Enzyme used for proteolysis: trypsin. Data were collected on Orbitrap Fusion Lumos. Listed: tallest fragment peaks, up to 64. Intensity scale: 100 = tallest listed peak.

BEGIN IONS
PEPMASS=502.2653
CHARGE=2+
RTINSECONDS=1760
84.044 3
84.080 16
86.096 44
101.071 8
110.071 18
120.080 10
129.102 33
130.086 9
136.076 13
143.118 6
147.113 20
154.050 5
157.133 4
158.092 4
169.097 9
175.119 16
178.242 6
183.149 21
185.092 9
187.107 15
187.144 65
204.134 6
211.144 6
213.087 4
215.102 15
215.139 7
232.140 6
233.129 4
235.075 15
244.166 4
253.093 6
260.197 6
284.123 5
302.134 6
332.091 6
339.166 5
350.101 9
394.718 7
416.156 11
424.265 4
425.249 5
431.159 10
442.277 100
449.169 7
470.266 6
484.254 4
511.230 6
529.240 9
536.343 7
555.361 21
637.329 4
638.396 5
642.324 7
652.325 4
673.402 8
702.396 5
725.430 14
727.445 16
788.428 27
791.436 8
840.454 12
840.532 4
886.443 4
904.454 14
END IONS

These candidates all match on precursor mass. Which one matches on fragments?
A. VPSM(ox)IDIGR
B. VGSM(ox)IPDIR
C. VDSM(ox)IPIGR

C
Matched b and y ion counts: 3 for A, 2 for B and 9 for C.

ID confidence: secure
Assigned peaks: 86.096: imm. L/I, 158.092: y1-NH3, 175.119: y1, 187.107: a2, 215.102: b2, 232.140: y2, 284.123: b3-H2O, 302.134: b3, 332.091: DSM(ox)-H2O internal, 350.101: DSM(ox) internal, 424.265: y4-H2O, 425.249: y4-NH3, 431.159: b4-H2O, 442.277: y4, 449.169: b4, 470.266: precursor-CH4SO^2+, 555.361: y5, 638.396: y6-CH4SO, 702.396: y6, 725.430: y7-CH4SO, 840.454: y8-CH4SO, 886.443: y8-H2O, 904.454: y8